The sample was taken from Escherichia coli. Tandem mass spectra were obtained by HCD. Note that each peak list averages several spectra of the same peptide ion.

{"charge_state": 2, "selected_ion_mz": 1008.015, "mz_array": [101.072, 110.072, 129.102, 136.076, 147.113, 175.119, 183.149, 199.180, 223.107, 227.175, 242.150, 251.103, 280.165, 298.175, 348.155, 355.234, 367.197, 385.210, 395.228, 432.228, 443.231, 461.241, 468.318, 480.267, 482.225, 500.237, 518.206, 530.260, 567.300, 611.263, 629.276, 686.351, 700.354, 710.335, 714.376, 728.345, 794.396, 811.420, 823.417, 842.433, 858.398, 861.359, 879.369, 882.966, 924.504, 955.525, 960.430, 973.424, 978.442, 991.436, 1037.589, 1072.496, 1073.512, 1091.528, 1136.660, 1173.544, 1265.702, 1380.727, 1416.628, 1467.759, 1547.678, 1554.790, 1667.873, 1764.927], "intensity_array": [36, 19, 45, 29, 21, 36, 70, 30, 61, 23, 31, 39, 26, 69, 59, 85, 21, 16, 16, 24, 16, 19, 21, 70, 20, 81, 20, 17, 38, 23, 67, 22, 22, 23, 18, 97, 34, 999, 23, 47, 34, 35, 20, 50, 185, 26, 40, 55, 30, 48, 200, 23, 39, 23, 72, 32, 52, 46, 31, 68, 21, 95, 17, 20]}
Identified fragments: 175.119: y1 +R; 480.267: y4 +PHA; 567.300: y5 +S; 811.420: y7 +PF; 924.504: y8 +I; 1037.589: y9 +L; 1136.660: y10 +V; 1265.702: y11 +E; 1380.727: y12 +D; 1467.759: y13 +S; 1554.790: y14 +S; 1667.873: y15 +L; 1764.927: y16 +P; 882.966: y16++; 251.103: b2 +SY; 348.155: b3 +P; 461.241: b4 +L; 879.369: b8; 978.442: b9 +V; 1091.528: b10 +L; 794.396: y7-NH3; 443.231: b4-H2O; 530.260: b5-H2O; 861.359: b8-H2O; 960.430: b9-H2O; 1073.512: b10-H2O; 223.107: a2; 199.180: LI-CO internal; 227.175: LI internal; 280.165: PLS-H2O internal; 298.175: PLS internal; 385.210: PLSS internal; 500.237: PLSSD internal; 629.276: PLSSDE internal; 110.072: immonium H; 136.076: immonium Y
Candidate: SYPLSSDEVLIPFSPHAR - 99%
Modified residues: none
Elemental formula: C92H139N23O28
Calculated monoisotopic mass: 2014.0160 Da
Matched intensity: 74%
Cleavages seen: 13 of 17
Order taken from the database: S1-Y2, P12-F13, P15-A17